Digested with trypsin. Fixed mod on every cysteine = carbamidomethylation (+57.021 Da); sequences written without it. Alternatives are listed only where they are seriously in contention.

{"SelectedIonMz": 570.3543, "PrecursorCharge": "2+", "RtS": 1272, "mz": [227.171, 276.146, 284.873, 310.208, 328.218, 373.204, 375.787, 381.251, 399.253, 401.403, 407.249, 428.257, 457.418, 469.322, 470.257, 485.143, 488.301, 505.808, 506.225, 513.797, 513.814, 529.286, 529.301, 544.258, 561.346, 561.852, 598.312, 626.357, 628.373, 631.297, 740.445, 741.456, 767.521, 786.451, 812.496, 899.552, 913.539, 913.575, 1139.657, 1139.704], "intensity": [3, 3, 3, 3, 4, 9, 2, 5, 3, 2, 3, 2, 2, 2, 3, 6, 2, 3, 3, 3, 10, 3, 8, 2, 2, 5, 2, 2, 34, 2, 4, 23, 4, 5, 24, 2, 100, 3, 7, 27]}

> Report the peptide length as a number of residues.
Peptide length = 10 residues.

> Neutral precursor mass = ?
It comes to 1138.694 Da, via (m/z − 1.00728) × 2.

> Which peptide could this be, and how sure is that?
LITAIVRPEK
Conf.: almost certain

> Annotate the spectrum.
227.171	b2
310.208	b3-H2O
328.218	b3
373.204	y3
381.251	b4-H2O
399.253	b4
488.301	b9-H2O²⁺
513.814	y9²⁺
529.301	y4
561.346	prec-H2O²⁺
561.852	prec-NH3²⁺
628.373	y5
741.456	y6
767.521	b7
812.496	y7
913.539	y8
1139.704	prec